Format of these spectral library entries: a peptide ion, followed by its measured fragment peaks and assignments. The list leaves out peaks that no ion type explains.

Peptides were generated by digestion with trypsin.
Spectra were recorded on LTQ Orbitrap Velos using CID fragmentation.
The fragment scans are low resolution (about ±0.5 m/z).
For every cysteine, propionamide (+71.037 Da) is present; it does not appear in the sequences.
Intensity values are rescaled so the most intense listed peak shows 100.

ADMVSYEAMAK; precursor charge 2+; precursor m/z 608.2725
318.04	11	b3
349.20	3	y3
389.12	10	a4
399.13	6	b4-H2O
417.12	18	b4
420.21	6	y4
486.16	3	b5-H2O
504.20	7	b5
515.29	20	y9 2+
549.27	8	y5
550.33	2	y5 isotope
649.24	2	b6-H2O
667.25	3	b6
712.36	19	y6
713.40	2	y6 isotope
781.50	6	y7-H2O
796.31	4	b7
799.39	100	y7
800.37	11	y7 isotope
867.26	4	b8
898.44	26	y8
899.47	2	y8 isotope
998.35	6	b9
999.36	1	b9 isotope
1029.50	8	y9
1030.54	1	y9 isotope
1069.42	5	b10
Confidence: 0.99

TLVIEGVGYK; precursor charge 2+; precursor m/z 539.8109
187.08	19	a2
215.07	22	b2
310.21	2	y2
314.13	15	b3
367.29	6	y3
427.29	6	b4
432.80	14	y8 2+
466.29	2	y4
523.28	16	y5
524.36	3	y5 isotope
530.94	13	p-H2O 2+
556.33	5	b5
557.38	1	b5 isotope
652.33	23	y6
653.34	6	y6 isotope
694.40	2	b7-H2O
695.40	1	b7-H2O isotope
712.52	4	b7
765.43	52	y7
766.44	12	y7 isotope
769.50	2	b8
864.51	100	y8
865.48	29	y8 isotope
932.56	4	b9
933.60	1	b9 isotope
Confidence: 0.99

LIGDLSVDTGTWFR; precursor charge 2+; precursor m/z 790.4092
322.15	7	y2
399.17	19	b4
508.27	15	y3
512.26	13	b5
581.30	7	b6-H2O
599.37	8	b6
609.28	13	y4
666.31	30	y5
667.38	7	y5 isotope
668.53	18	y12-H2O 2+
670.43	5	a7
677.47	15	y12 2+
680.38	16	b7-H2O
698.39	13	b7
734.03	16	y13 2+
767.35	44	y6
768.53	14	y6 isotope
781.56	13	p-H2O 2+
813.42	16	b8
814.46	5	b8 isotope
882.43	97	y7
883.43	36	y7 isotope
914.53	8	b9
915.54	5	b9 isotope
971.54	5	b10
981.46	62	y8
982.50	23	y8 isotope
1050.50	7	y9-H2O
1054.49	10	b11-H2O
1068.54	100	y9
1069.52	38	y9 isotope
1072.45	5	b11
1181.56	30	y10
1182.72	11	y10 isotope
1240.62	5	b12-H2O
1296.55	8	y11
1335.62	8	y12-H2O
1353.63	53	y12
1354.65	27	y12 isotope
Confidence: 0.99

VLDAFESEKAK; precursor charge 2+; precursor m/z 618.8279
328.17	12	b3
455.26	9	y8 2+
475.32	8	y4
512.89	49	y9 2+
545.43	6	y5-NH3
569.51	31	y10 2+
610.00	100	p-H2O 2+
691.44	24	y6
692.46	7	y6 isotope
838.54	24	y7
839.51	10	y7 isotope
863.44	22	a8
909.54	15	y8
910.62	6	y8 isotope
1024.60	42	y9
1025.60	20	y9 isotope
1090.70	8	b10
1091.67	7	b10 isotope
Confidence: 0.99

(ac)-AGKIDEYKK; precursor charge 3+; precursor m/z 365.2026
114.09	2	b1
275.22	12	y2
284.29	3	y4 2+
341.95	2	y5 2+
482.14	83	y8-H2O 2+ or y8-NH3 2+
490.87	100	y8 2+
527.28	6	b5
528.30	1	b5 isotope
656.31	2	b6
Confidence: 0.98

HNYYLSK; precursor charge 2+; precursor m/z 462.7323
147.13	6	y1
216.16	7	y2-H2O
234.11	15	b2-H2O or y2
252.11	18	b2
347.26	7	y3
415.27	7	b3
453.48	100	p-H2O 2+
510.33	5	y4
673.39	40	y5
674.39	17	y5 isotope
691.35	35	b5
692.34	11	b5 isotope
760.40	15	b6-H2O
778.40	17	b6
779.37	6	b6 isotope
787.40	69	y6
788.41	22	y6 isotope
Confidence: 0.99